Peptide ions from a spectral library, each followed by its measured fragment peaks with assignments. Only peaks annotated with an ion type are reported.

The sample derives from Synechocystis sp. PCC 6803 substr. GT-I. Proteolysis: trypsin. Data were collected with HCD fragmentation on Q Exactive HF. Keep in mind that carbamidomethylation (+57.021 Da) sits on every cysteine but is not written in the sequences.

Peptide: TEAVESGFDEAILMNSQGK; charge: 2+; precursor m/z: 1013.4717
143.118 9 int AV-CO
147.113 6 y1
171.113 12 int AV
203.103 14 a2
204.134 10 y2
229.118 7 int VE
231.098 57 b2
284.124 7 b3-H2O
300.155 9 int EAV
302.135 100 b3
332.193 6 y3
373.208 19 a4
383.192 8 b4-H2O
401.202 19 b4
419.225 16 y4
449.166 15 int GFDE
512.236 9 b5-H2O
516.242 5 y5-NH3
530.247 8 b5
533.268 44 y5
664.309 39 y6
777.395 61 y7
890.475 22 y8
961.515 20 y9
1090.559 15 y10
1205.584 28 y11
1409.675 32 y13
1496.707 48 y14
1625.751 40 y15
1724.823 6 y16
Estimated confidence: 0.99